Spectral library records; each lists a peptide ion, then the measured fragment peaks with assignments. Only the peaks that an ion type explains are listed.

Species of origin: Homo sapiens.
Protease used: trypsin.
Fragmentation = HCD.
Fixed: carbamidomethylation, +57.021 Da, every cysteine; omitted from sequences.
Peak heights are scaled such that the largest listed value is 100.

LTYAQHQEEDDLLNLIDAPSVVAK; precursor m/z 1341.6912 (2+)
110.072	22	immonium H
129.102	30	y1-H2O
136.076	34	immonium Y
147.113	26	y1
218.150	16	y2
284.160	16	int. PSV
317.218	31	y3
360.193	14	b3-H2O
383.229	14	int. PSVV
600.371	100	y6
671.408	91	y7
686.359	20	a6
714.357	23	b6
786.436	52	y8
842.410	24	b7
892.438	19	b15++
899.524	24	y9
1053.540	14	y19++
1100.505	18	b9
1126.661	20	y11
1215.522	14	b10
1330.552	17	b11
1332.676	16	precursor-H2O++
1443.645	14	b12
1556.719	20	b13
1783.859	13	b15
Certainty: high